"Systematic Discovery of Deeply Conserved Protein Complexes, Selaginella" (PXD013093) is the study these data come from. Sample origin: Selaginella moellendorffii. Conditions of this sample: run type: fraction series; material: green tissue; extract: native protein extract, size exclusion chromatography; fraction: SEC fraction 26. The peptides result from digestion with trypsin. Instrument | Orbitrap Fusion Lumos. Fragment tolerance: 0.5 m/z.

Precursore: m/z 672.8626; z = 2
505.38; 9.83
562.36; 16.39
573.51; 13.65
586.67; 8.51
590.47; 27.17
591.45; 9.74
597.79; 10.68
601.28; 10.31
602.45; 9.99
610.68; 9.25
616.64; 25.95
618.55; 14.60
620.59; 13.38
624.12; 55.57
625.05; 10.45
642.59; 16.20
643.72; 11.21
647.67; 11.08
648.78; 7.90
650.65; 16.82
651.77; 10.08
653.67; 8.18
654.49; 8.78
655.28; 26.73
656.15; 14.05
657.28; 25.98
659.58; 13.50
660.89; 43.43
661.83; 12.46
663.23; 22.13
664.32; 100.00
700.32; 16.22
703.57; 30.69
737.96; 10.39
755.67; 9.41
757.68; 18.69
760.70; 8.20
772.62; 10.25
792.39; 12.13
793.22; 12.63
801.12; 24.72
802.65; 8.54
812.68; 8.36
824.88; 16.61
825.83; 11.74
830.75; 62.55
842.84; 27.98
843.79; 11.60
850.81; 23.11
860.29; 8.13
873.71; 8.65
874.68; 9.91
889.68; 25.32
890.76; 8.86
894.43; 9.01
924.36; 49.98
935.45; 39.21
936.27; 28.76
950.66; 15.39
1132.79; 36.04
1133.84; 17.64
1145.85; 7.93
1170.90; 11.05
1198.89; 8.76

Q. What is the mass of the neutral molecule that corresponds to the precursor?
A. 1343.711 Da, where the mass equals 2 times (m/z − 1.00728).

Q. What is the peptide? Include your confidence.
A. {"LVDQWLSEGAVK": "high"}

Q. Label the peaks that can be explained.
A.
573.51 y6-NH3
590.47 y6
591.45 y6 13C
616.64 y11^2
642.59 b5
664.32 precursor-H2O^2
703.57 y7
755.67 b6
889.68 y8
890.76 y8 13C
1132.79 y10
1133.84 y10 13C
1198.89 b11

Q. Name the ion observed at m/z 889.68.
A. Ion: y8. m/z: 889.68. Corresponds to the last 8 residues (WLSEGAVK), charge 1+.

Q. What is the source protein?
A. Amine oxidase domain-containing protein (SELMODRAFT_73844, D8QPS0), residues 105 to 116 (other genes whose proteins hold it: 1).

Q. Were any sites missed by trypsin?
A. No site was missed.